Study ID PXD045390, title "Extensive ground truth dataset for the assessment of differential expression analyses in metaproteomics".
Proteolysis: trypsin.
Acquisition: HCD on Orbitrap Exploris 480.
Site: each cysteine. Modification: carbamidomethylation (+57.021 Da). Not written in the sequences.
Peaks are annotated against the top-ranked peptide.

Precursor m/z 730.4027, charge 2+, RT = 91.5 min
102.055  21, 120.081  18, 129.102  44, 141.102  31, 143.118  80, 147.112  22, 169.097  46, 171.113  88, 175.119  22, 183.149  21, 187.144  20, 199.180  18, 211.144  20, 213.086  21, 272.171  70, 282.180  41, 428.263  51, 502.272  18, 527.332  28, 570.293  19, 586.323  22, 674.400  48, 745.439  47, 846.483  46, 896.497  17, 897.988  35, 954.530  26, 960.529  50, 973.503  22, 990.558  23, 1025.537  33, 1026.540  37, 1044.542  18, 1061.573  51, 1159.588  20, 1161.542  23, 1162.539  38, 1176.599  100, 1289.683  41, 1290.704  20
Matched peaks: 175.12: y1, 272.17: y2, 428.26: y4, 527.33: y5, 674.40: y6, 745.44: y7, 846.48: y8, 960.53: y9, 1061.57: y10, 1176.60: y11, 1289.68: y12, 171.11: b2, 1044.54: y10-NH3, 1159.59: y11-NH3, 143.12: a2, 120.08: Imm-F
Assignment: AVIDTNTAFVGVPR
Match probability: 99%
Close rivals: none in contention
Chemical formula: C65H106N18O20; Theoretical neutral mass: 1458.7831 Da; Matched intensity: 55%; Bond coverage: 11 of 13; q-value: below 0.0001; Stretches of unproven order: A1-V2, G11-V12
Probably mixed in: GRDVIGLGAGEPDFDTPDNIK, charge 3, m/z 729.36; its peaks: 147.11: y1, 586.32: y5, 896.50: b10, 1025.54: b11, 1161.54: y10